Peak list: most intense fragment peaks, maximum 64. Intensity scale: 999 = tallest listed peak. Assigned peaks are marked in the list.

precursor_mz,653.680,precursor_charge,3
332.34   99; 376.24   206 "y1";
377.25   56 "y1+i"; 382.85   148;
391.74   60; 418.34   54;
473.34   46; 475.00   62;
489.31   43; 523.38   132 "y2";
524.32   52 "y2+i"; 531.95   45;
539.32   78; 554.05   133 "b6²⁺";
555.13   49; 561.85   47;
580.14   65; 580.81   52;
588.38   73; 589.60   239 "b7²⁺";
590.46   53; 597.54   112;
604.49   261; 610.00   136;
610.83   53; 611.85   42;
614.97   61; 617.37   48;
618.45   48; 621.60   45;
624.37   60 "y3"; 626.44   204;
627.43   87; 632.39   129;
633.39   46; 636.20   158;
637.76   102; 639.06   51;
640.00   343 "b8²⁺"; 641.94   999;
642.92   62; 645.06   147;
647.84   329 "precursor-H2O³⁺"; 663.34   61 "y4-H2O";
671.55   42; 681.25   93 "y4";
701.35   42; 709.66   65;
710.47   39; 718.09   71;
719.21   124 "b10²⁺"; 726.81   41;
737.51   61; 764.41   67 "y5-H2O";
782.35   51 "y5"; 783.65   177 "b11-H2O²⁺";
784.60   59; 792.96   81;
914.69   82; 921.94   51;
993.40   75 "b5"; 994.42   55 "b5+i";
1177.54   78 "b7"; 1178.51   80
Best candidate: (tmt)-EWFWDLATGTM(ox)K(tmt)
Reliability: 0.99
Not ruled out: n/a
Mods: a TMT 6/10/11-plex tag on the N-terminus, oxidation on M11 and a TMT 6/10/11-plex tag on K12
Intensity explained: 34%
Backbone bonds with an ion: 7 of 11
Protein: Hemopexin (HPX, P02790)
Position in protein: 167-178
Organism: Homo sapiens
Neutral mass: 1958.018 Da

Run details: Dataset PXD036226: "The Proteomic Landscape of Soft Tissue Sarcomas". The sample originates from Homo sapiens. FFPE deparaffinisation, heat lysis, FASP trypsin digestion, TMT 11-plex labelling with pooled reference (131C), high-pH reversed-phase fractionation into 10 fractions, nanoLC on C18 50 cm, Orbitrap Fusion Lumos SPS-MS3. Sample details: material: formalin-fixed paraffin-embedded tumour tissue; clinical group: soft tissue sarcoma; mixed: 10 sarcoma patient samples plus pooled reference; fraction: high-pH fraction 04. The protein sample was treated with trypsin for digestion. Note that the data were acquired on Orbitrap Fusion Lumos with CID fragmentation. MS2 resolution: low (0.5 m/z tolerance).